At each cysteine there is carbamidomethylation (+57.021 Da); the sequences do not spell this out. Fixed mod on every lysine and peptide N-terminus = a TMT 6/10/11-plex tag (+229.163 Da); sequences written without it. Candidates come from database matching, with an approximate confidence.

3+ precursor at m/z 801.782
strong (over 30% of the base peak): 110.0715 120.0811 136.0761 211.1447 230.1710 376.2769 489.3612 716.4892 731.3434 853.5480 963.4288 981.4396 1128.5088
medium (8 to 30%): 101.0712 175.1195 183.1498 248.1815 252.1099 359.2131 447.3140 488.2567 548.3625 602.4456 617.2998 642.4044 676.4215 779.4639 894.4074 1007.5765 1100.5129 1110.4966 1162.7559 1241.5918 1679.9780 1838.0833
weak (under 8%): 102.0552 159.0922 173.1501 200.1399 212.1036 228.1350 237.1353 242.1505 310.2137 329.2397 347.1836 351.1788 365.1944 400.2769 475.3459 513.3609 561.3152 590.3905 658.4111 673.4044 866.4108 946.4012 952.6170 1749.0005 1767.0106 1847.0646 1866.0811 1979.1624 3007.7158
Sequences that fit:
1. EEENYSFLPLVHNIIK, almost certain
Mods: only the fixed ones | Molecular formula: C106[13C]8H177N23[15N]2O31 | Calculated mass: 2402.3251 Da | Intensity explained: 78% | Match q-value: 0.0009 | Source protein: Mediator of RNA polymerase II transcription subunit 9 (MED9, Q9NWA0) | Location: 59-74 | Protein's organism: Homo sapiens | Precursor neutral mass: 2402.324 Da
Assignments: 230.1710 [cleaved tag]; 376.2769 [y1]; 110.0715 [imm. H]; 120.0811 [imm. F]; 489.3612 [y2]; 963.4288 [b6-H2O]; 981.4396 [b6]; 853.5480 [y5]; 716.4892 [y4]; 1128.5088 [b7]; 136.0761 [imm. Y]; 731.3434 [b4]; 211.1447 [int LP]; 1241.5918 [b8]; 183.1498 [int LP-CO]; 602.4456 [y3]; 1110.4966 [b7-H2O]; 894.4074 [b5]; 252.1099 [int HN]; 1162.7559 [y8]; 617.2998 [b3]; 1100.5129 [a7]; 488.2567 [b2]; 359.2131 [b1]; 237.1353 [int VH]; 365.1944 [int HNI]; 102.0552 [imm. E]; 866.4108 [a5]; 228.1350 [int NI]; 310.2137 [int PLV]; 952.6170 [y6]; 561.3152 [int PLVHN]; 200.1399 [int NI-CO]; 351.1788 [int VHN]

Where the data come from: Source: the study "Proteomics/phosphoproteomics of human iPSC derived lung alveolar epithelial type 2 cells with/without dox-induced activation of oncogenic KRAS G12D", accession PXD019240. Organism(s): Homo sapiens. Recorded for this sample: strain: iPSC line with NKX2-1 GFP and SFTPC tdTomato reporters; material: iPSC-derived alveolar epithelial type 2 cells; genotype: doxycycline-inducible KRAS G12D in AAVS1; extract: whole proteome; tmt mix: doxycycline vs vehicle. Cleaved with trypsin. Acquisition instrument: Q Exactive HF-X. Fragment m/z values are singly charged equivalents where a charge could be assigned, and as recorded otherwise.